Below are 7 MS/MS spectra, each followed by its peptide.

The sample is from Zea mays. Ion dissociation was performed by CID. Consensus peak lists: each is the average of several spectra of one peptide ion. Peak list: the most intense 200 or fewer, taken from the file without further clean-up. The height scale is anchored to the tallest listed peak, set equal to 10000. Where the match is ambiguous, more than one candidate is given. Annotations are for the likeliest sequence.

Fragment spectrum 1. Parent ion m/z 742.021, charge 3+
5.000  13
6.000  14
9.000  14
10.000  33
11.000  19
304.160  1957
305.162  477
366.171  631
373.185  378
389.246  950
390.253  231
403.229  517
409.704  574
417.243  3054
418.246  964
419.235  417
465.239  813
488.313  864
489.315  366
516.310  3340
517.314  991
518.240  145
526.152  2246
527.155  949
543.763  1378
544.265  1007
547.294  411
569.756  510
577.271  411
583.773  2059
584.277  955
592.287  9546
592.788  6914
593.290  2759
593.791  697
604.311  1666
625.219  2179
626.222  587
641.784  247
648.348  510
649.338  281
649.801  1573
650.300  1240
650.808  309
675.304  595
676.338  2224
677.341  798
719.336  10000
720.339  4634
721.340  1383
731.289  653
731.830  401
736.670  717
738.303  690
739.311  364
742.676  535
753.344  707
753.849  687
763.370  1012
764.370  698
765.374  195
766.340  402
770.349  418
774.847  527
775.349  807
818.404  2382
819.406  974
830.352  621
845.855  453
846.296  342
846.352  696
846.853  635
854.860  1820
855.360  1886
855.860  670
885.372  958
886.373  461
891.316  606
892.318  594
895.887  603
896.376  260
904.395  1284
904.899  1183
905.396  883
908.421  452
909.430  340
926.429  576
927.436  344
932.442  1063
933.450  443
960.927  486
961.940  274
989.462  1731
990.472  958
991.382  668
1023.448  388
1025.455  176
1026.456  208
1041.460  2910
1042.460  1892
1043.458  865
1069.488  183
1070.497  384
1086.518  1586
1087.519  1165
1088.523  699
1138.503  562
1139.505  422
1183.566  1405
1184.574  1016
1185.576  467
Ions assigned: 304.16 b3, 305.16 b3 isotope, 366.17 PPGN internal, 373.19 IVC(+57.02) internal, 389.25 a4, 390.25 a4 isotope, 409.70 y7(2+), 417.24 b4, 418.25 b4 isotope, 419.24 y3, 465.24 PPGNV internal, 488.31 a5, 489.32 a5 isotope, 516.31 b5, 517.31 b5 isotope, 526.15 C(+57.02)SYD internal, 527.16 C(+57.02)SYD internal isotope, 543.76 y10(2+), 544.27 y10(2+) isotope, 547.29 y4, 583.77 y11-17(2+), 584.28 y11-17(2+) isotope, 592.29 y11(2+), 592.79 y11(2+) isotope, 593.29 y11(2+) 2nd isotope, 593.79 y11(2+) 3rd isotope, 604.31 y5, 648.35 a6, 649.80 y12(2+), 650.30 y12(2+) isotope, 650.81 y12(2+) 2nd isotope, 676.34 b6, 677.34 b6 isotope, 719.34 y6, 720.34 y6 isotope, 721.34 y6 2nd isotope, 763.37 b7, 764.37 b7 isotope, 765.37 b7 2nd isotope, 766.34 y14-17(2+), 774.85 y14(2+), 775.35 y14(2+) isotope, 818.40 y7, 819.41 y7 isotope, 845.86 y15-18(2+), 846.35 y15-17(2+), 846.85 y15-17(2+) isotope, 854.86 y15(2+), 855.36 y15(2+) isotope, 855.86 y15(2+) 2nd isotope, 895.89 y16-17(2+), 896.38 y16-17(2+) isotope, 904.40 y16(2+), 904.90 y16(2+) isotope, 905.40 y16(2+) 2nd isotope, 908.42 b8-18, 909.43 b8-18 isotope, 926.43 b8, 927.44 b8 isotope, 932.44 y8, 933.45 y8 isotope, 960.93 y17(2+), 989.46 y9, 990.47 y9 isotope, 1023.45 b9-18, 1025.46 y18-18(2+), 1041.46 b9, 1042.46 b9 isotope, 1043.46 b9 2nd isotope, 1069.49 y10-17, 1086.52 y10, 1087.52 y10 isotope, 1088.52 y10 2nd isotope, 1138.50 b10, 1139.51 b10 isotope, 1183.57 y11, 1184.57 y11 isotope, 1185.58 y11 2nd isotope
ID: GVFIVC(+57.02)SYDPPGNVN(+0.98)GQRPF, probability 99%
Stretches of unproven order: G1-F3, R18-F20

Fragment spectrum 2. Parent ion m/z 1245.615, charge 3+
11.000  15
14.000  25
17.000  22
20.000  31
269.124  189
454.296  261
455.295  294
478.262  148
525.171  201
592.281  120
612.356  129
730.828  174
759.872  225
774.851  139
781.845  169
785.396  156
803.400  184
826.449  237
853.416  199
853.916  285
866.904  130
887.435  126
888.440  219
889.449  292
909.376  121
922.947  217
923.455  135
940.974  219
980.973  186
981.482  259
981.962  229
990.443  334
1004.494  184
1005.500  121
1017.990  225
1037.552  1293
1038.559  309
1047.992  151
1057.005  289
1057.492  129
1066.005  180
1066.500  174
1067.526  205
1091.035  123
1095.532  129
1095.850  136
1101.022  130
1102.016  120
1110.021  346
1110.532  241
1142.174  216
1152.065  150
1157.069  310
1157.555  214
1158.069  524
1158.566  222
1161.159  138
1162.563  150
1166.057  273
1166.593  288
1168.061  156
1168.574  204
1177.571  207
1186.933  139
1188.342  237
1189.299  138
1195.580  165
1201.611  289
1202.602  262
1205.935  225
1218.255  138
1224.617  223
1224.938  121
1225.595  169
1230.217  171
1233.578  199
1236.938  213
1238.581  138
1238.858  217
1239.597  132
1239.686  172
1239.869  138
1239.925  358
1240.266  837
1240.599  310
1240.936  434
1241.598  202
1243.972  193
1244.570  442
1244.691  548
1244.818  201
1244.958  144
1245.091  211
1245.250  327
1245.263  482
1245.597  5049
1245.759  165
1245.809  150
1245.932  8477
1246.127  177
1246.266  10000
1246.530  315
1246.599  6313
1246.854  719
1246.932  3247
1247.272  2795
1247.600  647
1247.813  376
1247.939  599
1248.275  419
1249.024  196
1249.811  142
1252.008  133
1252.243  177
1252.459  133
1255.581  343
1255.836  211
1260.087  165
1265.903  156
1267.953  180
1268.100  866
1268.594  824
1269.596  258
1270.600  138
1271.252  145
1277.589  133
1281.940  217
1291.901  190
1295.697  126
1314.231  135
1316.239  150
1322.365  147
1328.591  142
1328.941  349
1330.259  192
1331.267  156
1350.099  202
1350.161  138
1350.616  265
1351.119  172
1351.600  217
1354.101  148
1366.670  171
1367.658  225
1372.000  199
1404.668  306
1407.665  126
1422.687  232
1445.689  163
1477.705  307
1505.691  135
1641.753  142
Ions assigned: 454.30 y4, 612.36 y6, 826.45 y8, 853.42 y16(2+), 853.92 y16(2+) isotope, 887.44 b15(2+), 922.95 b16(2+), 923.46 b16(2+) isotope, 981.48 y19(2+), 1004.49 b8, 1005.50 b8 isotope, 1037.55 y10, 1038.56 y10 isotope, 1057.01 b19-18(2+), 1057.49 b19-17(2+), 1066.01 b19(2+), 1066.50 b19(2+) isotope, 1101.02 b20-17(2+), 1157.07 b21-18(2+), 1157.56 b21-17(2+), 1158.07 b21-17(2+) isotope, 1158.57 b21-17(2+) 2nd isotope, 1166.06 b21(2+), 1239.93 precursor-17(3+), 1240.27 precursor-17(3+) isotope, 1240.60 precursor-17(3+) 2nd isotope, 1240.94 precursor-17(3+) 3rd isotope, 1245.60 precursor(3+), 1245.93 precursor(3+) isotope, 1246.27 precursor(3+) 2nd isotope, 1246.60 precursor(3+) 3rd isotope, 1268.10 b23(2+), 1268.59 b23(2+) isotope, 1404.67 y13
ID: LEDLETFRPEEGMILANATSLGM(+15.99)YPNVDGTPIPK, probability 90%
Stretches of unproven order: L1-R8, P9-L15, N17-A18, S20-L21, G22-M23, P25-N26, V27-D28, G29-T30, P31-K34

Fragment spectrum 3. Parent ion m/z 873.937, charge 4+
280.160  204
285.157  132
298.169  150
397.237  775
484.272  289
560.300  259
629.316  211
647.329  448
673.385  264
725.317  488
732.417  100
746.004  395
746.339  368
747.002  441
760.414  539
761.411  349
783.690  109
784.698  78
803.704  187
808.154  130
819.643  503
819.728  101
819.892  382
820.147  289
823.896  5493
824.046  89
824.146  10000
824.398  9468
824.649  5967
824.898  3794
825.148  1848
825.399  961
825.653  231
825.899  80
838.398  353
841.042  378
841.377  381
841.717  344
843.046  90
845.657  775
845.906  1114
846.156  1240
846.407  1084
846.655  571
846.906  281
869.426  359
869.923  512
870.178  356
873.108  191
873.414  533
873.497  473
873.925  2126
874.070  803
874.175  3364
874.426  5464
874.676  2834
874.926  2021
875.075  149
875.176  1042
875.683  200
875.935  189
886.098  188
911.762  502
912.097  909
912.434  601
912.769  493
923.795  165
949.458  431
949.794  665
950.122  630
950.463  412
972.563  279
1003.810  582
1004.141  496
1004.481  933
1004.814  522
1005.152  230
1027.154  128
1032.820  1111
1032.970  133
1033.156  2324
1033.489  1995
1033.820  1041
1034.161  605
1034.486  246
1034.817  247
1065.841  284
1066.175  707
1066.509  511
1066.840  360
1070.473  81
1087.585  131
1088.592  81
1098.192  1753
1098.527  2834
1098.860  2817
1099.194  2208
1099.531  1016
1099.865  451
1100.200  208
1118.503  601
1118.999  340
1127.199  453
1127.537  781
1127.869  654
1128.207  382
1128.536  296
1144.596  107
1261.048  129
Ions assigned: 280.16 b3-18, 298.17 b3, 397.24 b4, 484.27 b5, 560.30 PVSYL internal, 629.32 b6-18, 647.33 b6, 673.39 PVSYLL internal, 725.32 y6, 732.42 a7, 746.00 y19(3+), 746.34 y19(3+) isotope, 760.41 b7, 761.41 b7 isotope, 783.69 y20(3+), 823.90 y29(4+), 824.15 y29(4+) isotope, 824.40 y29(4+) 2nd isotope, 824.65 y29(4+) 3rd isotope, 838.40 y7, 841.04 y22(3+), 841.38 y22(3+) isotope, 841.72 y22(3+) 2nd isotope, 845.66 y30(4+), 845.91 y30(4+) isotope, 846.16 y30(4+) 2nd isotope, 846.41 y30(4+) 3rd isotope, 869.43 precursor-18(4+), 873.93 precursor(4+), 874.18 precursor(4+) isotope, 874.43 precursor(4+) 2nd isotope, 874.68 precursor(4+) 3rd isotope, 911.76 y24(3+), 912.10 y24(3+) isotope, 912.43 y24(3+) 2nd isotope, 912.77 y24(3+) 3rd isotope, 949.46 y25(3+), 949.79 y25(3+) isotope, 950.12 y25(3+) 2nd isotope, 950.46 y25(3+) 3rd isotope, 972.56 b9, 1003.81 y26(3+), 1004.14 y26(3+) isotope, 1004.48 y26(3+) 2nd isotope, 1004.81 y26(3+) 3rd isotope, 1032.82 y27(3+), 1033.16 y27(3+) isotope, 1033.49 y27(3+) 2nd isotope, 1033.82 y27(3+) 3rd isotope, 1065.84 y28(3+), 1066.18 y28(3+) isotope, 1066.51 y28(3+) 2nd isotope, 1066.84 y28(3+) 3rd isotope, 1087.59 b10, 1088.59 b10 isotope, 1098.19 y29(3+), 1098.53 y29(3+) isotope, 1098.86 y29(3+) 2nd isotope, 1099.19 y29(3+) 3rd isotope, 1118.50 y19(2+), 1119.00 y19(2+) isotope, 1127.20 y30(3+), 1127.54 y30(3+) isotope, 1127.87 y30(3+) 2nd isotope, 1128.21 y30(3+) 3rd isotope, 1144.60 b11, 1261.05 y22(2+)
ID: ISPVSYLLVDGIPHEDHM(+15.99)NHTALVLTC(+57.02)TSTR, probability 90%
Stretches of unproven order: L8-V9, P13-V24, T26-R31

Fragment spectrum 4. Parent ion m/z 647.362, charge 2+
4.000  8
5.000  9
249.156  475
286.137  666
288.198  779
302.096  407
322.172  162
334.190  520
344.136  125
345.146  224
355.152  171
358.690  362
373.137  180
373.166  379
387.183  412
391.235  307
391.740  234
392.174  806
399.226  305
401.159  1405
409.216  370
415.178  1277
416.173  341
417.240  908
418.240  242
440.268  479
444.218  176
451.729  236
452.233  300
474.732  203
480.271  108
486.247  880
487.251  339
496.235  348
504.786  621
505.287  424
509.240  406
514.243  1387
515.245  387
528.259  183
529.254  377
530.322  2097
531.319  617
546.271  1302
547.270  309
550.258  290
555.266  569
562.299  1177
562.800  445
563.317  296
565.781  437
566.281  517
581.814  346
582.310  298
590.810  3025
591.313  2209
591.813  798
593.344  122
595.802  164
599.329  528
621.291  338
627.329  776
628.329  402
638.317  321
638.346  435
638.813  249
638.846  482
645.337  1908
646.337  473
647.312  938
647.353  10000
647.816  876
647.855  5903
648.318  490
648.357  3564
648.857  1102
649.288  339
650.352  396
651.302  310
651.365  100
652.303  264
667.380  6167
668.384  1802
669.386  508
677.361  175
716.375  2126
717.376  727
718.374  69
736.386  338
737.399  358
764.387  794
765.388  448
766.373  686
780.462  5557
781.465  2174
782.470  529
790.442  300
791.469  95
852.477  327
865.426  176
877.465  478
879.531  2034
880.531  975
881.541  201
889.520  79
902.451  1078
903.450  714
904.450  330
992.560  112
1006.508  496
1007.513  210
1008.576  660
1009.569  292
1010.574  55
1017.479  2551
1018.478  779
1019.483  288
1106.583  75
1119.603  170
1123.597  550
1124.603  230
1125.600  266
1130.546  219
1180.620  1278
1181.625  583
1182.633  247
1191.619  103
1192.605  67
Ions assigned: 286.14 b3, 288.20 y2, 302.10 GDE internal, 334.19 y5(2+), 344.14 DEV internal, 387.18 a4, 399.23 y3-18, 401.16 GDEV internal, 415.18 b4, 417.24 y3, 418.24 y3 isotope, 440.27 y7(2+), 486.25 a5, 487.25 a5 isotope, 496.24 b5-18, 504.79 y8(2+), 505.29 y8(2+) isotope, 514.24 b5, 515.25 b5 isotope, 530.32 y4, 531.32 y4 isotope, 562.30 y9(2+), 562.80 y9(2+) isotope, 581.81 y10-18(2+), 582.31 y10-18(2+) isotope, 590.81 y10(2+), 591.31 y10(2+) isotope, 591.81 y10(2+) 2nd isotope, 599.33 a6, 627.33 b6, 628.33 b6 isotope, 638.35 precursor-18(2+), 638.85 precursor-17(2+), 647.35 precursor(2+), 647.86 precursor(2+) isotope, 648.36 precursor(2+) 2nd isotope, 648.86 precursor(2+) 3rd isotope, 650.35 y5-17, 651.37 y5-17 isotope, 667.38 y5, 668.38 y5 isotope, 669.39 y5 2nd isotope, 736.39 a7, 764.39 b7, 765.39 b7 isotope, 780.46 y6, 781.47 y6 isotope, 782.47 y6 2nd isotope, 877.47 b8, 879.53 y7, 880.53 y7 isotope, 881.54 y7 2nd isotope, 1006.51 b9, 1007.51 b9 isotope, 1008.58 y8, 1009.57 y8 isotope, 1010.57 y8 2nd isotope, 1106.58 y9-17, 1119.60 b10, 1123.60 y9, 1124.60 y9 isotope, 1125.60 y9 2nd isotope, 1180.62 y10, 1181.63 y10 isotope, 1182.63 y10 2nd isotope
ID: IGDEVLHIELR, probability 99%
Stretches of unproven order: none

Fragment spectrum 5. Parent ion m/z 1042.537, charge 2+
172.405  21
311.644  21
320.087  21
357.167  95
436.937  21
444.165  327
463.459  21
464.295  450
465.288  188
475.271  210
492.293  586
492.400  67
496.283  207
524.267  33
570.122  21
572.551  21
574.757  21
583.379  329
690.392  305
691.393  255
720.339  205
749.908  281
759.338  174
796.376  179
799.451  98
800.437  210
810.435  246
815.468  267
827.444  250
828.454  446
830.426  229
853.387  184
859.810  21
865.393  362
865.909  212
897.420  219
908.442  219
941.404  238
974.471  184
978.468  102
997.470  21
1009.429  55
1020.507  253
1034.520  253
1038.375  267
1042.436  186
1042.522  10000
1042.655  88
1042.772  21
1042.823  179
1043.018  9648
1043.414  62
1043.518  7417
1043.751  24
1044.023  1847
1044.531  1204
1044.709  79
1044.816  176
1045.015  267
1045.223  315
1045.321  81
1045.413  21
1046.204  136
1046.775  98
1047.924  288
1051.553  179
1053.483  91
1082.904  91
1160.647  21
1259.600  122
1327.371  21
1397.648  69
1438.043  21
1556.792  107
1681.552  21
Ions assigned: 464.30 a4, 475.27 b4-17, 492.29 b4, 496.28 PWLV internal, 690.39 b6, 691.39 b6 isotope, 799.45 a7, 810.44 b7-17, 827.44 b7, 865.39 y15(2+), 865.91 y15(2+) isotope, 974.47 y9, 1042.52 precursor(2+)
ID: IQLHPTHPWLVTADANDR, probability 90%
Stretches of unproven order: I1-L3, P5-T6, P8-W9, L10-R18

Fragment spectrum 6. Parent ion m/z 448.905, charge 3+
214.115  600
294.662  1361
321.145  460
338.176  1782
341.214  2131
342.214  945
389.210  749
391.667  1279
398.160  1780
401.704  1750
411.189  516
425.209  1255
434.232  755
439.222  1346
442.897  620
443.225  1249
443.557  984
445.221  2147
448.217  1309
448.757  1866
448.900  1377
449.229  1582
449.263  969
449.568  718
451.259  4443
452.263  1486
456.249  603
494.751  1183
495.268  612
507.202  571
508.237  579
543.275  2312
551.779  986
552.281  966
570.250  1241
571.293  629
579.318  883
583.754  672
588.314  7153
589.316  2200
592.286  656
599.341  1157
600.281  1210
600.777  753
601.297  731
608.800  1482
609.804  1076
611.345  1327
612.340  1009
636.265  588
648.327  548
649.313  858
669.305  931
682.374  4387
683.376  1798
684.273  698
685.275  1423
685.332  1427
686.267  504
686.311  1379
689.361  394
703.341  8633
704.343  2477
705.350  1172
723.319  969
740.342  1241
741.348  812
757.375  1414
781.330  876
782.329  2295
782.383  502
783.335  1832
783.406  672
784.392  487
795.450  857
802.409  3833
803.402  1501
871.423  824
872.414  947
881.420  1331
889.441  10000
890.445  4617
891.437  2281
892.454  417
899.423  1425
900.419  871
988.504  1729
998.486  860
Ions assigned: 214.12 NV internal, 294.66 y4(2+), 321.15 y2-17, 338.18 y2, 401.70 y6(2+), 434.23 y3-17, 439.22 b4-17, 442.90 precursor-18(3+), 443.23 precursor-17(3+), 443.56 precursor-17(3+) isotope, 445.22 y7(2+), 448.90 precursor(3+), 449.23 precursor(3+) isotope, 449.57 precursor(3+) 2nd isotope, 451.26 y3, 452.26 y3 isotope, 456.25 b4, 494.75 y8(2+), 543.28 b5, 551.78 y9(2+), 552.28 y9(2+) isotope, 571.29 y4-17, 588.31 y4, 589.32 y4 isotope, 600.28 y10-17(2+), 600.78 y10-17(2+) isotope, 608.80 y10(2+), 685.33 y5-18, 686.31 y5-17, 703.34 y5, 704.34 y5 isotope, 705.35 y5 2nd isotope, 740.34 b7-17, 741.35 b7-17 isotope, 757.38 b7, 784.39 y6-18, 802.41 y6, 803.40 y6 isotope, 871.42 y7-18, 872.41 y7-17, 889.44 y7, 890.45 y7 isotope, 891.44 y7 2nd isotope, 892.45 y7 3rd isotope, 988.50 y8
ID: KNNVSVDHLYR, probability 99%
Stretches of unproven order: Y10-R11

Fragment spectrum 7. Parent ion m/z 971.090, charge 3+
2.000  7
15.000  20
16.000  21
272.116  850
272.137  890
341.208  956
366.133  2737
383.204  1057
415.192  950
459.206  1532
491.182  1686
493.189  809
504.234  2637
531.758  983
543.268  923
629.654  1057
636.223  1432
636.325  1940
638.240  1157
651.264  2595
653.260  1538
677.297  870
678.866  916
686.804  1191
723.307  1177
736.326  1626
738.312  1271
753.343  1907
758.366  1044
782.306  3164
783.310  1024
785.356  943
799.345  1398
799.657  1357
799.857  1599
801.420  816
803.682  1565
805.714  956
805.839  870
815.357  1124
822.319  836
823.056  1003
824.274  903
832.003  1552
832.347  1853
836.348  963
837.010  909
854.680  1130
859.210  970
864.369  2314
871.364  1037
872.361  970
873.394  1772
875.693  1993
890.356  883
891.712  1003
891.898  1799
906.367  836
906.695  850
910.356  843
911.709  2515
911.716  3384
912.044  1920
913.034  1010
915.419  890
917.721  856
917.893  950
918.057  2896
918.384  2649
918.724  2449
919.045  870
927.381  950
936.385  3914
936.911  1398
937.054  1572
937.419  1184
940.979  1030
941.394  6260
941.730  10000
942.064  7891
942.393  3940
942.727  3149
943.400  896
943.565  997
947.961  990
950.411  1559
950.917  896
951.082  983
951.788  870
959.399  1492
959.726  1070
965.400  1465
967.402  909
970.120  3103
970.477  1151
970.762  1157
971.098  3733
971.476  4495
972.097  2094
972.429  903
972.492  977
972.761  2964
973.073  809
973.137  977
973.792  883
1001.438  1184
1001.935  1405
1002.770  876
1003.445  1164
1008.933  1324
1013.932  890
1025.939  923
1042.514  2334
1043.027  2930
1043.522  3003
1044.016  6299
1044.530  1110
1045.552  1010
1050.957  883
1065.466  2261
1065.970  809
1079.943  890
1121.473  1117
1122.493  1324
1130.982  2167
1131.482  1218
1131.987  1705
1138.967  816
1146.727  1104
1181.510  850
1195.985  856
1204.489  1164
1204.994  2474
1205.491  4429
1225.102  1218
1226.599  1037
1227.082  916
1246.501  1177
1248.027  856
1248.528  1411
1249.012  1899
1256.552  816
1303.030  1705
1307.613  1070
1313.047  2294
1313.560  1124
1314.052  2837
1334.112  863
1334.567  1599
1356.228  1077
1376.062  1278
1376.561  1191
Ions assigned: 272.12 y3-17, 415.19 SQQA internal, 459.21 b4-18, 491.18 M(+15.99)SQQ internal, 504.23 y5, 651.26 y6, 677.30 b11-18(2+), 736.33 b6, 782.31 y7, 783.31 y7 isotope, 799.35 b13(2+), 799.86 b13(2+) isotope, 864.37 b7, 910.36 y8, 936.91 b15(2+), 937.42 b15(2+) isotope, 965.40 precursor-17(3+), 1001.44 b16(2+), 1001.94 b16(2+) isotope, 1065.47 b17(2+), 1065.97 b17(2+) isotope, 1079.94 y18-17(2+), 1121.47 b9, 1122.49 b18-17(2+), 1130.98 b18(2+), 1131.48 b18(2+) isotope, 1131.99 b18(2+) 2nd isotope, 1195.99 b19-17(2+), 1204.49 b19(2+), 1204.99 b19(2+) isotope, 1205.49 b19(2+) 2nd isotope, 1248.03 b20(2+), 1248.53 b20(2+) isotope, 1249.01 b20(2+) 2nd isotope, 1303.03 b21-18(2+), 1376.06 b22(2+), 1376.56 b22(2+) isotope
ID: IMTMC(+57.02)VQEQHLPEFQEQMM(+15.99)SQQAA, probability 85%
Stretches of unproven order: I1-V6, E8-Q9, H10-E13, F14-Q15